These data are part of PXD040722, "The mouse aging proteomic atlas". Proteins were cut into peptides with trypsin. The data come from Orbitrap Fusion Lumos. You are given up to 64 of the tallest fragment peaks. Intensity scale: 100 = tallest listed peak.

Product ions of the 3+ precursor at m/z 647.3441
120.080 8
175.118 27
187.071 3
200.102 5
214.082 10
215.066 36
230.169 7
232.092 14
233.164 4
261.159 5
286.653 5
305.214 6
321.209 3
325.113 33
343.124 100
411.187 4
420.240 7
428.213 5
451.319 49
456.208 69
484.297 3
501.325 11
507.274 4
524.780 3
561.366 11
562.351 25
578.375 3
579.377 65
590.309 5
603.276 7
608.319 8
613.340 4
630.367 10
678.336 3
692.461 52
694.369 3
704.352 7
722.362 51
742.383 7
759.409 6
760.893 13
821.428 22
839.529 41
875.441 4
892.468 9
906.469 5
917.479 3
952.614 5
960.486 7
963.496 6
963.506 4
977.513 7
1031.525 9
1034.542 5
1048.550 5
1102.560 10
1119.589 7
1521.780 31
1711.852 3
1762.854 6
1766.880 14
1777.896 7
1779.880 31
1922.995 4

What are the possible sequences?
[TMTpro]-DSTNVAAAFEEAVRR (0.99)

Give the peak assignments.
120.080 [F immonium]; 175.118 [y1]; 305.214 [whole tag]; 420.240 [b1]; 484.297 [y4-NH3]; 501.325 [y4]; 507.274 [b2]; 524.780 [y9^2+]; 590.309 [b3-H2O]; 608.319 [b3]; 613.340 [y5-NH3]; 630.367 [y5]; 694.369 [a4]; 704.352 [b4-H2O]; 722.362 [b4]; 742.383 [y6-NH3]; 759.409 [y6]; 760.893 [y14^2+]; 821.428 [b5]; 875.441 [b6-NH3]; 892.468 [b6]; 906.469 [y7]; 960.486 [y8-NH3]; 963.506 [b7]; 977.513 [y8]; 1031.525 [y9-NH3]; 1034.542 [b8]; 1048.550 [y9]; 1102.560 [y10-NH3]; 1119.589 [y10]